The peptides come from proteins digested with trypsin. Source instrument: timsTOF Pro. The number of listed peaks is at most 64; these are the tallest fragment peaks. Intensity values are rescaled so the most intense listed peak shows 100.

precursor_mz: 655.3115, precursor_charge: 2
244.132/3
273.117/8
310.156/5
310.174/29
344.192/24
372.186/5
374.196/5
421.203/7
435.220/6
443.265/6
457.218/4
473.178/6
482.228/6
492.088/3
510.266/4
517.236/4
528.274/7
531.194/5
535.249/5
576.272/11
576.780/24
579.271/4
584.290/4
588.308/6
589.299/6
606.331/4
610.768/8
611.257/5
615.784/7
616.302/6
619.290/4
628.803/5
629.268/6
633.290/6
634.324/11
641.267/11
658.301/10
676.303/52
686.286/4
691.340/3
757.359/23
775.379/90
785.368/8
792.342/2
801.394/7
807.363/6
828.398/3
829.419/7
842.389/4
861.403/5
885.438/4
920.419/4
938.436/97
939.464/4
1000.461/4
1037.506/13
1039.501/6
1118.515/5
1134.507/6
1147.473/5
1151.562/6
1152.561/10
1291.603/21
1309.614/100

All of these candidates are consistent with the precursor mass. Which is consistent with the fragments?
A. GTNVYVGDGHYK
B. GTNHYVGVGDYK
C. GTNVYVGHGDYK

Selected: C, GTNVYVGHGDYK. b and y ions that find a matching peak: 14 for A, 9 for B and 17 for C.

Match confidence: confident
Identified fragments: 273.117 is b3, 310.174 is y2, 344.192 is a4, 372.186 is b4, 457.218 is int. YVGH, 473.178 is int. HGDY, 482.228 is y4, 517.236 is b5-H2O, 535.249 is b5, 576.272 is y10^2, 616.302 is b6-H2O, 619.290 is y5, 634.324 is b6, 658.301 is y6-H2O, 676.303 is y6, 691.340 is b7, 757.359 is y7-H2O, 775.379 is y7, 828.398 is b8, 885.438 is b9, 920.419 is y8-H2O, 938.436 is y8, 1000.461 is b10, 1037.506 is y9, 1134.507 is y10-NH3, 1151.562 is y10, 1309.614 is precursor